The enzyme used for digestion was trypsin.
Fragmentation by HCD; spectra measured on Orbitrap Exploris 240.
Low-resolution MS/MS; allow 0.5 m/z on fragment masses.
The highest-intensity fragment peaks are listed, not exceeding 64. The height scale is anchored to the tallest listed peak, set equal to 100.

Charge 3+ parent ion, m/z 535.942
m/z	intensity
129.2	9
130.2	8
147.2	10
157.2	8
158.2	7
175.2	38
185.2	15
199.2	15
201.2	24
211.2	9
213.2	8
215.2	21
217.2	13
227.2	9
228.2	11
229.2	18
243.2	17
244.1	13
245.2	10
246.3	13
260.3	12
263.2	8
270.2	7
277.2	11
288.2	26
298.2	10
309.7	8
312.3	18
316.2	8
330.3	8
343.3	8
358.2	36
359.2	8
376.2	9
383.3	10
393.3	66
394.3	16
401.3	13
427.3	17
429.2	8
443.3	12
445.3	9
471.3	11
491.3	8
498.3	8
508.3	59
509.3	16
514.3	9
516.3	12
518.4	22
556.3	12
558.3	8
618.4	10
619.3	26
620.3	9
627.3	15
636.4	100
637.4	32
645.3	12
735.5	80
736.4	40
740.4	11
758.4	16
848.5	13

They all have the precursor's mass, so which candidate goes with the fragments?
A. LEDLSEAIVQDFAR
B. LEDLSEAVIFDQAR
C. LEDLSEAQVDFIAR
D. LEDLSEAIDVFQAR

Choose A, LEDLSEAIVQDFAR.

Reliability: 0.99
Assignments: y1-H2O 157.2, y1 175.2, a2 215.2, y2-H2O 228.2, y2-NH3 229.2, b2 243.2, y2 246.3, a3 330.3, b3 358.2, b3 13C 359.2, y3-NH3 376.2, y3 393.3, y3 13C 394.3, b8-H2O^2+ 427.3, a4 443.3, b4 471.3, y4-NH3 491.3, y4 508.3, y4 13C 509.3, b5 558.3, y5-H2O 618.4, y5-NH3 619.3, y5-NH3 13C 620.3, y5 636.4, y5 13C 637.4, y6 735.5, y6 13C 736.4, b7-H2O 740.4, b7 758.4, y7 848.5